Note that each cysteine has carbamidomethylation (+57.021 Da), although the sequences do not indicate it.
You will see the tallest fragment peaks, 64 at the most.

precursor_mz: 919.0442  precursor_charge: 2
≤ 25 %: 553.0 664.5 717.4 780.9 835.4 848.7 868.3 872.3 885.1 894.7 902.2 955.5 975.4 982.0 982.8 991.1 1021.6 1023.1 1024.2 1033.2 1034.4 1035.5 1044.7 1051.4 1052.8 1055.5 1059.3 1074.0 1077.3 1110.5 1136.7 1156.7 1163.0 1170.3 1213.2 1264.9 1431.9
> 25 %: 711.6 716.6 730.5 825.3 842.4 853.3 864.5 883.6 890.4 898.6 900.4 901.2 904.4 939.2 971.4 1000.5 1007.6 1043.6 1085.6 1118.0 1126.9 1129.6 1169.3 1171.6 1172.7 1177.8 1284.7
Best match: YLEFISEIIIEVLKK (0.90)
Modifications: none; Molecular formula: C89H145N17O24; Calculated mass: 1836.0648 Da; Share of listed intensity explained: 17%; Backbone bonds with an ion: 6 of 14; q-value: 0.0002; Precursor neutral mass: 1836.074 Da
Fragment matches:
y7+ 842.4
y8+ 955.5
y10+ 1171.6
y11+ 1284.7
y12+ 1431.9
y12++ 716.6
y13++ 780.9
b4+ 553.0
y10+ isotope 1172.7

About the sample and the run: Digestion enzyme: trypsin. Fragmented using CID. The fragment scans are low resolution (about ±0.5 m/z).